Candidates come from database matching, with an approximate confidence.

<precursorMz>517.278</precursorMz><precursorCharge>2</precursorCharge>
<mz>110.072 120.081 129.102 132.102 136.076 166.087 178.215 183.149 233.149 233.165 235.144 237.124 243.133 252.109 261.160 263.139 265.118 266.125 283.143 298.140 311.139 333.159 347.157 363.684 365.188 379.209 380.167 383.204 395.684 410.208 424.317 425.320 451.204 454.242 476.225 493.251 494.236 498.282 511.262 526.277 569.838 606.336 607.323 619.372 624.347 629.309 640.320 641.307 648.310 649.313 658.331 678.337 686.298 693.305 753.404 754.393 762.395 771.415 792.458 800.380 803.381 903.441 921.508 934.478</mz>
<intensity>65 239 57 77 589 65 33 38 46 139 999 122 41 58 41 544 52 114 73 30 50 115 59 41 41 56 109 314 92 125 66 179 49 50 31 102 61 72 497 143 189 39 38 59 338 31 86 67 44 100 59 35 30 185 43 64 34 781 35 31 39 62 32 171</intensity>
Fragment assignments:
- 110.072: imm(H)
- 120.081: imm(F)
- 132.102: y1
- 136.076: imm(Y)
- 233.165: internal-FI-CO
- 235.144: a2
- 252.109: internal-HN
- 261.160: internal-FI
- 263.139: b2
- 266.125: internal-GAH
- 283.143: internal-YF-CO
- 311.139: internal-YF
- 379.209: internal-IGAH
- 380.167: internal-GAHN
- 383.204: y3
- 410.208: b3
- 454.242: y4
- 494.236: y5-NH3
- 511.262: y5
- 607.323: y6-NH3
- 624.347: y6
- 754.393: y7-NH3
- 771.415: y7
- 934.478: y8
Putative peptide: VYFIGAHNI
Estimated confidence: very strong
Chemical formula: C50H72N12O12
Monoisotopic mass: 1032.5393 Da
Intensity explained: 68%
Bonds covered: 7 of 8
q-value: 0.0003
Source protein: Interleukin-17 receptor B (IL17RB, Q9NRM6)
Species: Homo sapiens
Order not fixed by the main ion series: H7-N8

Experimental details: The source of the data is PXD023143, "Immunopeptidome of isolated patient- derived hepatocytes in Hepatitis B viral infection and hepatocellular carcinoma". Sampled organism(s): Homo sapiens. Sample details: extract: HLA-I bound peptides (immunoprecipitation). No protease digestion was performed before the peptides were measured. Instrument: Orbitrap Fusion Lumos (fragmentation by HCD).